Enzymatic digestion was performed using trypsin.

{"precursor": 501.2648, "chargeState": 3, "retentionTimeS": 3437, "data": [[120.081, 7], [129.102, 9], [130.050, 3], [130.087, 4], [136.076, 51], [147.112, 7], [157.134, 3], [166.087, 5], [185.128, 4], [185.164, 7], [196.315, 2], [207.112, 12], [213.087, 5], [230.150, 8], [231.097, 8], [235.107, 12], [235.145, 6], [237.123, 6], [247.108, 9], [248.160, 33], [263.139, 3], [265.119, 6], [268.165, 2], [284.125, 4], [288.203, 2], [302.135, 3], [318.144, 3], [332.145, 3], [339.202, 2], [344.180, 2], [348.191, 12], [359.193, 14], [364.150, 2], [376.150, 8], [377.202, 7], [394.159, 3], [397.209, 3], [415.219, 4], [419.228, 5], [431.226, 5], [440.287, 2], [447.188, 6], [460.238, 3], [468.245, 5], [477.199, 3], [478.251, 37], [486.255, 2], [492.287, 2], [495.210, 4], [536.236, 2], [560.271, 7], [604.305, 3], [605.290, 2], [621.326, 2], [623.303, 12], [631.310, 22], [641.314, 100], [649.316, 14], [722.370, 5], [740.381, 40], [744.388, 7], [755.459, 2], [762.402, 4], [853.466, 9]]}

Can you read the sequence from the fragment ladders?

The neutral mass is 1500.773 Da for the 3+ precursor at m/z 501.2648.

y series read C-terminus first; origin at water plus a proton (19.018):
y1 147.112: +128.094 = K
y2 248.160: +101.048 = T
y3 377.202: +129.042 = E
y4 478.251: +101.049 = T
y5 641.314: +163.063 = Y
y6 740.381: +99.067 = V
y7 853.466: +113.085 = L/I
Remainder from the last y ion to MH+: 648.31 = a gap (residues unknown)

The b ions, taken from the N-terminus, build up from a proton (1.007):
b2 235.107: +234.100 = possibly A + Y, or F + S, or H + P (order not shown)
b3 348.191: +113.084 = L/I
b4 419.228: +71.037 = A
b6 649.316: +230.088 = possibly E + T (order not shown)
b7 762.402: +113.086 = L/I

That gives (234.100 Da)LA(230.088 Da)LVYTETK; these steps do not settle the rest. L stands for leucine or isoleucine, which have the same mass.

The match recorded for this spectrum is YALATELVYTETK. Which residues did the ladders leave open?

- YA: calculated 234.100, observed 234.100
- TE: calculated 230.090, observed 230.088
Peptide mass: 1500.771 Da (calculated).

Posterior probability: 0.99
Peak assignments:
129.102 → y1-H2O
130.087 → y1-NH3
136.076 → immonium Y
147.112 → y1
157.134 → AL-CO internal
185.128 → AL internal
207.112 → a2
213.087 → TE-H2O internal
230.150 → y2-H2O
231.097 → TE internal
235.107 → b2
235.145 → VY-CO internal
237.123 → YT-CO internal
247.108 → YT-H2O internal
248.160 → y2
263.139 → VY internal
265.119 → YT internal
284.125 → ATE-H2O internal
302.135 → ATE internal
332.145 → TET internal
344.180 → TEL internal
348.191 → b3
359.193 → y3-H2O
376.150 → YTE-H2O internal
377.202 → y3
394.159 → YTE internal
415.219 → LATE internal
419.228 → b4
460.238 → y4-H2O
478.251 → y4
495.210 → YTET internal
621.326 → a6
623.303 → y5-H2O
631.310 → b6-H2O
641.314 → y5
649.316 → b6
722.370 → y6-H2O
740.381 → y6
744.388 → b7-H2O
762.402 → b7
853.466 → y7